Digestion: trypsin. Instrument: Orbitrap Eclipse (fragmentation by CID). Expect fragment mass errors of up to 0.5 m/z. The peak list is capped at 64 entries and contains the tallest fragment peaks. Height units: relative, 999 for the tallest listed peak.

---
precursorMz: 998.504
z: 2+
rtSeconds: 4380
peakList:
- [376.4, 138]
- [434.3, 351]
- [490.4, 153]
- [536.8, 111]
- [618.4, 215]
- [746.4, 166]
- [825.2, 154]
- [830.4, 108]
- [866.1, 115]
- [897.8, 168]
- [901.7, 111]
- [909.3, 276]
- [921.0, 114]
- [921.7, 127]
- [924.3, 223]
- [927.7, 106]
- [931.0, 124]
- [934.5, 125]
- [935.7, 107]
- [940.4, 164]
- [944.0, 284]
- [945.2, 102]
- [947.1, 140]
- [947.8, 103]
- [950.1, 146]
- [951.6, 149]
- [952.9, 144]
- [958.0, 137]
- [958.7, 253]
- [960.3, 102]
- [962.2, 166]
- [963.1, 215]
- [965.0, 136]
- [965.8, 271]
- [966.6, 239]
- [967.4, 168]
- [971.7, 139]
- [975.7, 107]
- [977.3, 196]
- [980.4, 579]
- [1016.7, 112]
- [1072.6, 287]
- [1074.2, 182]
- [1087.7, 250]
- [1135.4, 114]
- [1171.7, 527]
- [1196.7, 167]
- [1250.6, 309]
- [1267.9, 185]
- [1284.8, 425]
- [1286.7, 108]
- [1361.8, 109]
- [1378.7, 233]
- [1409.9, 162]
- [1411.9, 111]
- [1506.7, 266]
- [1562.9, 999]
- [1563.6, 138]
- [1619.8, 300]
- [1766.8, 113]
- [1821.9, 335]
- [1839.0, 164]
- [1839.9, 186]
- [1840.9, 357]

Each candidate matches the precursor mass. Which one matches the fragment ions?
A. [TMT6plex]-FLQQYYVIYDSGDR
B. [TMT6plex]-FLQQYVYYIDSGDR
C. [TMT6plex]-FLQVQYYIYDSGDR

A, sequence [TMT6plex]-FLQQYYVIYDSGDR.

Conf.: almost certain
Fragment assignments:
434.3	y(4)
924.3	y(8)
1087.7	y(9)
1250.6	y(10)
1378.7	y(11)
1506.7	y(12)
1619.8	y(13)
490.4	b(2)
618.4	b(3)
746.4	b(4)
1072.6	b(6)
1171.7	b(7)
1284.8	b(8)
1562.9	b(10)
1821.9	b(13)